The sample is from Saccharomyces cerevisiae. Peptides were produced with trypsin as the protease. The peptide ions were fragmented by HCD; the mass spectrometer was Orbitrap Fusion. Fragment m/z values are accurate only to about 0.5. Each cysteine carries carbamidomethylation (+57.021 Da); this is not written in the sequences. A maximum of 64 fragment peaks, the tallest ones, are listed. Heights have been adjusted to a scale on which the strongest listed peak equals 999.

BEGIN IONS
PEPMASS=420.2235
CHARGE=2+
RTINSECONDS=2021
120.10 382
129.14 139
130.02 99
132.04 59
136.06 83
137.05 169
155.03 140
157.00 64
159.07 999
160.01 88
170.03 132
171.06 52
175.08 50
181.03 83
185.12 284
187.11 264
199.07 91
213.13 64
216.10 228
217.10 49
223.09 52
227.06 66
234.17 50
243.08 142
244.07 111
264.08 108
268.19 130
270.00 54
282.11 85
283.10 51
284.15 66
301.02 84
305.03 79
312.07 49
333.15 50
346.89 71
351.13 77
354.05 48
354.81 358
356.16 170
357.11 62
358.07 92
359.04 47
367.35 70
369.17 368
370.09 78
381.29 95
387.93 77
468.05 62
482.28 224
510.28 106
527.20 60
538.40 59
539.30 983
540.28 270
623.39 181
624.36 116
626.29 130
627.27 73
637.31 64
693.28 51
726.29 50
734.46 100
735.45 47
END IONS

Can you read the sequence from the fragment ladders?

The precursor sits at m/z 420.2235 with charge 2+, so the neutral mass is 838.432 Da.

y series | from C-terminus | start H2O + H+ (19.018):
y 185.12: +166.10 = an unresolved gap
y 282.11: +96.99 = P
y 369.17: +87.06 = S
y 482.28: +113.11 = L/I
y 539.30: +57.02 = G
What is left from the last y ion to MH+: 300.14 = a mass that would fit H + Y, or N + W

b series read N-terminus first; origin at a proton (1.007):
b 301.02: +300.01 = a mass that would fit H + Y, or N + W
b 358.07: +57.05 = G

From these steps alone: {300.01}GLSP{166.10}. L stands for leucine or isoleucine, which have the same mass.

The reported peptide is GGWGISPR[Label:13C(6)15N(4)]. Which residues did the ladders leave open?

300.01 Da is GGW, whose residues add up to 300.122.
166.10 Da is R[Label:13C(6)15N(4)], whose residues add up to 166.109.
Its calculated mass is 838.433 Da, and the precursor gives 838.432.

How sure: very strong, 99%
Assignments:
immonium W	159.07
y1	185.12
y2-H2O	264.08
y2	282.11
b3	301.02
y3-H2O	351.13
b4	358.07
y3	369.17
y3 M+1	370.09
y4	482.28
y5	539.30
b7-H2O	637.31